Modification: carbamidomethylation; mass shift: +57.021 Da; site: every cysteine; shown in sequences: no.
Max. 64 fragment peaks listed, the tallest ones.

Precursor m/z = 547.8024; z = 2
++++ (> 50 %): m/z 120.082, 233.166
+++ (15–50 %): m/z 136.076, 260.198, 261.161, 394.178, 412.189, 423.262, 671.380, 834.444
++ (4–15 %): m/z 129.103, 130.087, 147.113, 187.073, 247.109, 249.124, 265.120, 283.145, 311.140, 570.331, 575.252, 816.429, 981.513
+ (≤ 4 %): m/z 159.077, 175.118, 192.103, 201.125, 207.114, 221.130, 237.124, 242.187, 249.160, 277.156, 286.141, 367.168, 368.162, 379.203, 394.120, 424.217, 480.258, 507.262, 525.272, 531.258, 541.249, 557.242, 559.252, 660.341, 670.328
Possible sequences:
#1 LFYTFYLK (secure, 99%)
Mods: none; Molecular formula: C58H79N9O12; Theoretical neutral mass: 1093.5848 Da; Error: +5.0 ppm; Share of listed intensity explained: 92%; Neutral mass: 1093.590 Da; Order taken from the database: none
Peak identities: 147.11 -> y1, 260.20 -> y2, 423.26 -> y3, 570.33 -> y4, 671.38 -> y5, 834.44 -> y6, 981.51 -> y7, 261.16 -> b2, 525.27 -> b4, 129.10 -> y1-18, 130.09 -> y1-17, 242.19 -> y2-18, 277.16 -> y4-17^2, 816.43 -> y6-18, 507.26 -> b4-18, 233.17 -> a2, 221.13 -> int TF-28, 237.12 -> int YT-28, 247.11 -> int YT-18, 249.12 -> int TF, 265.12 -> int YT, 283.15 -> int FY-28, 311.14 -> int FY, 394.18 -> int FYT-18, 412.19 -> int FYT, 575.25 -> int YTFY, 120.08 -> immonium F, 136.08 -> immonium Y

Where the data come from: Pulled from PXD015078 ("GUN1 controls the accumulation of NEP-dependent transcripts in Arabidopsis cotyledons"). Sample species: Arabidopsis thaliana. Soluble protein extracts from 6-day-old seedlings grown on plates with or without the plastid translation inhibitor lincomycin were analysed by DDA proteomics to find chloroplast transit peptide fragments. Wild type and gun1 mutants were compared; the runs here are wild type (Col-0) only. Experimental condition: strain: Col-0; genotype: wild type; material: seedlings (cotyledons); treatment: none (no lincomycin); time: 6 days after sowing; extract: soluble protein fraction. Digestion was done with trypsin. Data acquired on Q Exactive.